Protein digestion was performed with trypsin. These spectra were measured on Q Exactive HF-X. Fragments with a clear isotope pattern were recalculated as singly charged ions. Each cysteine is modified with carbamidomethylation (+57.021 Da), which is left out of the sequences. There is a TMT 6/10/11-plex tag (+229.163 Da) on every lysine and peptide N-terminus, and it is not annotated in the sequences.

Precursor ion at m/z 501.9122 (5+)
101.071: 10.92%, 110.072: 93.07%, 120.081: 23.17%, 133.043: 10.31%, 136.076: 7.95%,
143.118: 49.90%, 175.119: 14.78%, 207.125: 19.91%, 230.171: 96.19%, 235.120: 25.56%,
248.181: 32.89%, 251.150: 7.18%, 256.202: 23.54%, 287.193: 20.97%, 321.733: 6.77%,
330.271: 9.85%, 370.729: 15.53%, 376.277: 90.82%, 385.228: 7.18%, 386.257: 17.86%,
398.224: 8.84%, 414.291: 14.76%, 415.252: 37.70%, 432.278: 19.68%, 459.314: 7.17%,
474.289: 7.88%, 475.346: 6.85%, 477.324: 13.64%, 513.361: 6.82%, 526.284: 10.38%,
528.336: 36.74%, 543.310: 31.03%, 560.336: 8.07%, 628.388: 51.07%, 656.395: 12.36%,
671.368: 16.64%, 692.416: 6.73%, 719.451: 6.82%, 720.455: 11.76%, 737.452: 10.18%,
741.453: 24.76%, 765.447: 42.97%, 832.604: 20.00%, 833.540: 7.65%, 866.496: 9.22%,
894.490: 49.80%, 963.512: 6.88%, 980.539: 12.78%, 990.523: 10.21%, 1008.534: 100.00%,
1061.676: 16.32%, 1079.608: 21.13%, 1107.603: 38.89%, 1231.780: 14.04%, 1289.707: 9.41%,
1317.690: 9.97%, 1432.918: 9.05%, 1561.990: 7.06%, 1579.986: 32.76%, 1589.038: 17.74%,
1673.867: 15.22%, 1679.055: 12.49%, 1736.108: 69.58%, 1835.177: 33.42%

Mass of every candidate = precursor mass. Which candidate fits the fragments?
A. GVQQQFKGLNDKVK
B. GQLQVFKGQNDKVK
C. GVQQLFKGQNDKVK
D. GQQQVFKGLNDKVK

Final answer: D, GQQQVFKGLNDKVK. Number of matched b and y ions: 9 for A, 8 for B, 6 for C and 12 for D.

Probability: 0.99
Peak labels:
376.277  y1
475.346  y2
832.604  y3
1061.676  y5
1231.780  y7
1589.038  y8
1736.108  y9
1835.177  y10
287.193  b1
415.252  b2
543.310  b3
671.368  b4
398.224  b2-NH3
526.284  b3-NH3
101.071  Imm-Q
120.081  Imm-F
230.171  cleaved tag